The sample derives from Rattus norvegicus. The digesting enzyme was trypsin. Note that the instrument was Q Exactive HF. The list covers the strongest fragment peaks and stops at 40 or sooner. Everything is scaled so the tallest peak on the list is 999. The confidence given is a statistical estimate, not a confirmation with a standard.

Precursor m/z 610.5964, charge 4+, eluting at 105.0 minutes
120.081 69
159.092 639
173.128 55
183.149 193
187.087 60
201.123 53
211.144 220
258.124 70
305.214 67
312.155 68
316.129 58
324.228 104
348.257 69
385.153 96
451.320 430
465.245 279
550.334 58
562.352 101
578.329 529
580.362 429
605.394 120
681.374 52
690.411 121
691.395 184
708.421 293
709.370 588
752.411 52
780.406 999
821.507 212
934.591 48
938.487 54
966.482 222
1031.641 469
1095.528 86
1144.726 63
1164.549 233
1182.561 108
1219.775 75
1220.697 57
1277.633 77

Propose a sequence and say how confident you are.
[TMTpro]-C[Carbamidomethyl]LMAWESIIPLLQEK[TMTpro]
Probability: 0.99

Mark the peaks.
159.092 (imm W), 173.128 (internal SI-28), 183.149 (internal IP-28), 201.123 (internal SI), 211.144 (internal IP), 258.124 (internal AW), 305.214 (whole tag), 316.129 (internal WE), 324.228 (internal IIP), 451.320 (y1), 465.245 (b1), 550.334 (a2), 562.352 (y2-18), 578.329 (b2), 580.362 (y2), 681.374 (a3), 690.411 (y3-18), 691.395 (y3-17), 708.421 (y3), 709.370 (b3), 752.411 (a4), 780.406 (b4), 821.507 (y4), 934.591 (y5), 938.487 (a5), 966.482 (b5), 1031.641 (y6), 1095.528 (b6), 1144.726 (y7), 1164.549 (b7-18), 1182.561 (b7), 1277.633 (b8-18)

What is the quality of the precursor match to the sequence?
Calculated m/z: 610.5963; error: +0.1 ppm.

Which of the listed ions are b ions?
b1, b2, b3, b4, b5, b6 and b7.

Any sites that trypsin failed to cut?
The peptide contains none.